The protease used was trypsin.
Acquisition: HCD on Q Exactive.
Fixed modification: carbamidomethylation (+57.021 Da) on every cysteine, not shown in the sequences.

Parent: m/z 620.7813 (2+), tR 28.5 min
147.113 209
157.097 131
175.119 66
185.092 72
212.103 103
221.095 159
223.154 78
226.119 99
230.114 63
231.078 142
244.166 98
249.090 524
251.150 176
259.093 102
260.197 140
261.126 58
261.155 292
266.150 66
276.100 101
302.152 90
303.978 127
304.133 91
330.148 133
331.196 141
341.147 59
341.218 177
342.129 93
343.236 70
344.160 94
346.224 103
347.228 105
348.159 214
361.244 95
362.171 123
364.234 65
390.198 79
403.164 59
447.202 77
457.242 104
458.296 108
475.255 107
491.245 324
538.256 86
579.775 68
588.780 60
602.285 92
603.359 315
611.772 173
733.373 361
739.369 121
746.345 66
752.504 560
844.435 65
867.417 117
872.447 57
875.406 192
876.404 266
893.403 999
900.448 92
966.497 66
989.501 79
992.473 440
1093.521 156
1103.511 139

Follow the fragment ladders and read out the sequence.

The 2+ precursor ion, m/z 620.7813, has neutral mass 1239.548 Da.

The y ladder begins at 19.018 (water plus a proton) and is read from the C-terminus:
y1 147.113: +128.095 = K
y2 261.155: +114.042 = N
y3 390.198: +129.043 = E
y4 491.245: +101.047 = T
y6 733.373: +242.128 = a gap, perhaps E + L/I, or K + N
y7 893.403: +160.030 = C(+57.02)
y8 992.473: +99.070 = V
y9 1093.521: +101.048 = T
Subtracting the last y ion from MH+: 147.03 = M(+15.99)

b series, N-terminal residue first, counted from a proton (1.007):
b2 249.090: +248.083 = a gap, perhaps M(+15.99) + T
b3 348.159: +99.069 = V

These steps get as far as M(+15.99)TVC[gap 242.128]TENK, leaving the gaps open.

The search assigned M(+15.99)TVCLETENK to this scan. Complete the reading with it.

LE weighs 242.127, for the gap of 242.128.
The peptide's calculated mass is 1239.548 Da.

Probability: 0.99
Fragment annotation:
147.113	y1
261.155	y2
390.198	y3
491.245	y4
733.373	y6
893.403	y7
447.202	y7++
992.473	y8
1093.521	y9
249.090	b2
348.159	b3
538.256	y9-H2O++
185.092	b2-CH4SO
231.078	b2-H2O
330.148	b3-H2O
221.095	a2
588.780	precursor-CH4SO++
611.772	precursor-H2O++
403.164	internal-CLE